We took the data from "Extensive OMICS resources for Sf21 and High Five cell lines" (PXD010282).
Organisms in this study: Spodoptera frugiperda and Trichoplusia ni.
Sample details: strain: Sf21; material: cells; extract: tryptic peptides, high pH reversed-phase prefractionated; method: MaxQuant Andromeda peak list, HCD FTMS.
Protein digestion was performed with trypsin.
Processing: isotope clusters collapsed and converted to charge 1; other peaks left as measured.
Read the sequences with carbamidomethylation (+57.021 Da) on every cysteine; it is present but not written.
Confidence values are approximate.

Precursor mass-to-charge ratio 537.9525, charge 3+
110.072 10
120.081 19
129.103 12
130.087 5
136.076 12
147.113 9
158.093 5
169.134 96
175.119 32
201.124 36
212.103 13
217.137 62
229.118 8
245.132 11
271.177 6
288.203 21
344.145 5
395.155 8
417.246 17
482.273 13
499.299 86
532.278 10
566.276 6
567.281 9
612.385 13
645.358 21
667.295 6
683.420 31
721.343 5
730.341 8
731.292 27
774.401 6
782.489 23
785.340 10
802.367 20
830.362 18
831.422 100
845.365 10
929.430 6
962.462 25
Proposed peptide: M[Oxidation]QHFNGVVAIPNIR
Estimated confidence: 0.95
Formula: C71H114N22O19S; Calculated monoisotopic mass: 1610.8351 Da; Explained intensity: 43%; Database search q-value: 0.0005; Neutral mass: 1610.836 Da; Residues the ladder does not order: M1-G6, P11-N12
Fragment matches: 499.299: y4; 175.119: y1; 683.420: y6; 731.292: b6; 782.489: y7; 288.203: y2; 802.367: a7; 120.081: F immonium; 830.362: b7; 482.273: y4-NH3; 212.103: b2-CH4SO; 612.385: y5; 110.072: H immonium; 532.278: p-NH3+++; 667.295: b6-CH4SO; 271.177: y2-NH3; 929.430: b8; 158.093: y1-NH3